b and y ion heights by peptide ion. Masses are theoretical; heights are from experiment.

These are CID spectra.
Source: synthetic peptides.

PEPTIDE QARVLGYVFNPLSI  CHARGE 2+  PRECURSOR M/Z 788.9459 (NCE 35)
mass 356.204 | ab 20 | annotation b3; mass 429.271 | ab 440 | annotation y4; mass 444.259 | ab 20 | annotation b8++;
mass 455.272 | ab 30 | annotation b4; mass 517.793 | ab 10 | annotation b9++; mass 543.314 | ab 230 | annotation y5;
mass 568.357 | ab 150 | annotation b5; mass 574.814 | ab 100 | annotation b10++; mass 623.341 | ab 130 | annotation b11++;
mass 625.378 | ab 80 | annotation b6; mass 679.883 | ab 529 | annotation b12++; mass 689.398 | ab 20 | annotation y12++;
mass 690.382 | ab 220 | annotation y6; mass 723.399 | ab 999 | annotation b13++; mass 724.917 | ab 190 | annotation y13++;
mass 789.451 | ab 10 | annotation y7; mass 887.510 | ab 310 | annotation b8; mass 952.514 | ab 20 | annotation y8;
mass 1009.535 | ab 110 | annotation y9; mass 1034.578 | ab 260 | annotation b9; mass 1122.619 | ab 50 | annotation y10;
mass 1148.621 | ab 749 | annotation b10; mass 1221.688 | ab 30 | annotation y11; mass 1358.758 | ab 20 | annotation b12

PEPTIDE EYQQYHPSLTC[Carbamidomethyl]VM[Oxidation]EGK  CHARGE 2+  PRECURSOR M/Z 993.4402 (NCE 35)
mass 477.225 | ab 10 | annotation y8++; mass 480.212 | ab 30 | annotation y4; mass 549.230 | ab 10 | annotation b4;
mass 569.268 | ab 20 | annotation y10++; mass 579.281 | ab 20 | annotation y5; mass 637.797 | ab 30 | annotation y11++;
mass 704.304 | ab 20 | annotation b11++; mass 712.294 | ab 60 | annotation b5; mass 739.311 | ab 90 | annotation y6;
mass 783.358 | ab 30 | annotation y13++; mass 827.355 | ab 30 | annotation b13++; mass 840.359 | ab 70 | annotation y7;
mass 847.387 | ab 80 | annotation y14++; mass 849.353 | ab 490 | annotation b6; mass 920.387 | ab 20 | annotation b15++;
mass 928.919 | ab 160 | annotation y15++; mass 946.405 | ab 50 | annotation b7; mass 953.443 | ab 100 | annotation y8;
mass 1040.475 | ab 50 | annotation y9; mass 1137.528 | ab 999 | annotation y10; mass 1146.521 | ab 60 | annotation b9;
mass 1247.569 | ab 40 | annotation b10; mass 1274.587 | ab 220 | annotation y11; mass 1407.600 | ab 40 | annotation b11;
mass 1437.650 | ab 80 | annotation y12; mass 1506.668 | ab 50 | annotation b12; mass 1565.709 | ab 20 | annotation y13;
mass 1653.704 | ab 30 | annotation b13; mass 1782.746 | ab 30 | annotation b14; mass 1839.768 | ab 30 | annotation b15

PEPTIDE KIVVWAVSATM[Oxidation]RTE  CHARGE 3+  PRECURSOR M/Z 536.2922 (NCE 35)
mass 242.186 | ab 21 | annotation b2; mass 249.108 | ab 42 | annotation y2; mass 276.626 | ab 21 | annotation y4++;
mass 313.705 | ab 32 | annotation b5++; mass 327.150 | ab 106 | annotation y5++; mass 341.255 | ab 42 | annotation b3;
mass 349.223 | ab 96 | annotation b6++; mass 362.668 | ab 85 | annotation y6++; mass 398.758 | ab 330 | annotation b7++;
mass 405.209 | ab 128 | annotation y3; mass 406.184 | ab 255 | annotation y7++; mass 440.323 | ab 117 | annotation b4;
mass 442.274 | ab 202 | annotation b8++; mass 455.719 | ab 128 | annotation y8++; mass 477.792 | ab 223 | annotation b9++;
mass 491.237 | ab 106 | annotation y9++; mass 528.316 | ab 64 | annotation b10++; mass 552.245 | ab 213 | annotation y4;
mass 584.277 | ab 53 | annotation y10++; mass 601.834 | ab 74 | annotation b11++; mass 626.402 | ab 96 | annotation b5;
mass 633.811 | ab 32 | annotation y11++; mass 653.292 | ab 500 | annotation y5; mass 679.884 | ab 234 | annotation b12++;
mass 683.345 | ab 21 | annotation y12++; mass 697.440 | ab 617 | annotation b6; mass 724.329 | ab 138 | annotation y6;
mass 730.408 | ab 999 | annotation b13++; mass 739.887 | ab 32 | annotation y13++; mass 796.508 | ab 468 | annotation b7;
mass 811.361 | ab 255 | annotation y7; mass 883.540 | ab 106 | annotation b8; mass 954.577 | ab 53 | annotation b9

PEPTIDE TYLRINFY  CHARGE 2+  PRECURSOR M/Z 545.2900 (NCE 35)
mass 182.081 | ab 390 | annotation y1; mass 265.118 | ab 120 | annotation b2; mass 329.150 | ab 350 | annotation y2;
mass 378.202 | ab 40 | annotation b3; mass 381.219 | ab 50 | annotation b6++; mass 413.235 | ab 40 | annotation y6++;
mass 443.193 | ab 60 | annotation y3; mass 454.753 | ab 999 | annotation b7++; mass 494.766 | ab 60 | annotation y7++;
mass 534.303 | ab 80 | annotation b4; mass 556.277 | ab 20 | annotation y4; mass 647.388 | ab 100 | annotation b5;
mass 712.378 | ab 80 | annotation y5; mass 761.430 | ab 280 | annotation b6; mass 825.462 | ab 210 | annotation y6;
mass 908.499 | ab 549 | annotation b7